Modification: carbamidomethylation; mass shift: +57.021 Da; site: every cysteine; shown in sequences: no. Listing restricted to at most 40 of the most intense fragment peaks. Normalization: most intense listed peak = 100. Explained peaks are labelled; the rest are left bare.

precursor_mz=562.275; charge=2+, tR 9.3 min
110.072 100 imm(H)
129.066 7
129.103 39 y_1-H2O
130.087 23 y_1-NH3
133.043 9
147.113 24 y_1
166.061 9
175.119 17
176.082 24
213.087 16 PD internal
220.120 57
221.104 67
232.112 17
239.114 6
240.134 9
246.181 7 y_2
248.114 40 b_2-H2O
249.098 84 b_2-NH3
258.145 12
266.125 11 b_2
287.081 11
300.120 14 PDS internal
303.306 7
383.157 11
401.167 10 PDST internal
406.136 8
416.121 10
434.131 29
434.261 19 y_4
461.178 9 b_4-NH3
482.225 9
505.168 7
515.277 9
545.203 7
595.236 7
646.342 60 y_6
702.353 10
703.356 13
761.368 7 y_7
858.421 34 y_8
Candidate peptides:
  QHPDPDSTVK | very high, 99%
Mods: none; Chemical formula: C47H74N14O18; Protein: Lipopolysaccharide-responsive and beige-like anchor protein (Lrba, Q9ESE1); Location: 803-812; Organism: Mus musculus; Measured neutral mass: 1122.535 Da

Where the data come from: Derived from Mus musculus. Protease for the digest: trypsin. Instrument = Q Exactive HF; fragmentation = HCD.